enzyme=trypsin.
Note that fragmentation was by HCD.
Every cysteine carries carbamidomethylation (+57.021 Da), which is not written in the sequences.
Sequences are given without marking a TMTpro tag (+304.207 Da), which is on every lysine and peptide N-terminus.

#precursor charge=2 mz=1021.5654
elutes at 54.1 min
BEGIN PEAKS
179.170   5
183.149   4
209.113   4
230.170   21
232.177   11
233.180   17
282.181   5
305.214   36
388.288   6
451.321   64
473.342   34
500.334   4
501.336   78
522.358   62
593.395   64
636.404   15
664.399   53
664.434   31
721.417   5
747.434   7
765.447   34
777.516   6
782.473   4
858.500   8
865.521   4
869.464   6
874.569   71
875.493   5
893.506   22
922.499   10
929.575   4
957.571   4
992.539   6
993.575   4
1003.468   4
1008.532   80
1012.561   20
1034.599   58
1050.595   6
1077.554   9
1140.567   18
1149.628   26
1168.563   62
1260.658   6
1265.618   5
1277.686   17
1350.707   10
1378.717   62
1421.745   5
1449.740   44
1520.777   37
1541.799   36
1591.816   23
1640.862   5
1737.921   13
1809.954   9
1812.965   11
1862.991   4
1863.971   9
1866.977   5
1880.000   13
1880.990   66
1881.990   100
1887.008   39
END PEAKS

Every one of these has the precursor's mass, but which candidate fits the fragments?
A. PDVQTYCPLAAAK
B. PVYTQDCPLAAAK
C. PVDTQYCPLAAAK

B
Matched ions (b and y): 15 for A, 21 for B and 17 for C.

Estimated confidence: confident, 99%
Ion assignments: b6+ at 1008.532 | b2+ at 501.336 | y6+ at 874.569 | y1+ at 451.321 | y3+ at 593.395 | b7+ at 1168.563 | y2+ at 522.358 | y7+ at 1034.599 | b3+ at 664.399 | b10+ at 1449.740 | b11+ at 1520.777 | intact tag at 305.214 | y11+ at 1541.799 | b4+ at 765.447 | a2+ at 473.342 | y4+ at 664.434 | y8+ at 1149.628 | b12+ at 1591.816 | b5+ at 893.506 | parent-H2O++ at 1012.561 | a7+ at 1140.567 | y9+ at 1277.686 | a3+ at 636.404 | b4-H2O+ at 747.434 | y9-NH3+ at 1260.658 | y5+ at 777.516 | b8+ at 1265.618 | a10+ at 1421.745 | y12+ at 1640.862 | b5-H2O+ at 875.493 | int PLA at 282.181